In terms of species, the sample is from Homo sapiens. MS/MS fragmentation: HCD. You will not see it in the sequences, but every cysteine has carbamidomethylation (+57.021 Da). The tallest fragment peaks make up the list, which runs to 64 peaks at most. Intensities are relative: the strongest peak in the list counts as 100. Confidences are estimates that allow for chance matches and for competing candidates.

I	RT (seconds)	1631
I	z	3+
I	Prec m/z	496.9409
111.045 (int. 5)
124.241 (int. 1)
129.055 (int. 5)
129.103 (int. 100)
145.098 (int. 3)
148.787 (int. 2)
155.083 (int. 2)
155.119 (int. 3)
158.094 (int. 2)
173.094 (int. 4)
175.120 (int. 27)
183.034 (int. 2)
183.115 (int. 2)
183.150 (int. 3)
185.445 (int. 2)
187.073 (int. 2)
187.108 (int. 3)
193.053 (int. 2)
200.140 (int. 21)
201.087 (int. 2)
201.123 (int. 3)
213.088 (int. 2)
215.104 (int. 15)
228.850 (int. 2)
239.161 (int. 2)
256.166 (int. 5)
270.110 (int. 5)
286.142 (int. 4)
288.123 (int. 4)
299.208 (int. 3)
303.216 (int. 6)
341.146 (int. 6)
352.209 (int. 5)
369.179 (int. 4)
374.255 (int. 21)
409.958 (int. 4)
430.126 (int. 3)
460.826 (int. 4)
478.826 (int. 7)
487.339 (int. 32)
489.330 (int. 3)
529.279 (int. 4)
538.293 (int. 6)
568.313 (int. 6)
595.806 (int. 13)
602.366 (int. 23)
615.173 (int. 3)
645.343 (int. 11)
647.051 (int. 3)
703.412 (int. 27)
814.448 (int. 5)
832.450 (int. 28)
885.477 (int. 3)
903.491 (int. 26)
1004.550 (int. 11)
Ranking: {"AKVDATAETDLAKR": "99%"}
PTMs: none
Molecular formula: C62H109N19O23
Share of listed intensity explained: 65%
From protein: Protein disulfide-isomerase A4 (PDIA4, P13667)
Position in protein: 233-246
Species: Homo sapiens
Measured neutral mass: 1487.801 Da
Order not fixed by the main ion series: A1-K2
Annotation: 145.098 is internal AT-CO | 155.083 is internal AT-H2O | 158.094 is y1-NH3 | 173.094 is internal AT | 175.120 is y1 | 183.115 is b2-NH3 | 187.073 is internal DA | 187.108 is internal VD-CO | 200.140 is b2 | 201.087 is internal AE | 215.104 is internal VD | 270.110 is internal DAT-H2O | 286.142 is internal VDA | 288.123 is internal DAT | 299.208 is b3 | 303.216 is y2 | 352.209 is y6^2 | 374.255 is y3 | 487.339 is y4 | 529.279 is y10-H2O^2 | 538.293 is y10^2 | 568.313 is b6-H2O | 595.806 is y11^2 | 602.366 is y5 | 645.343 is y12^2 | 703.412 is y6 | 814.448 is y7-H2O | 832.450 is y7 | 885.477 is y8-H2O | 903.491 is y8 | 1004.550 is y9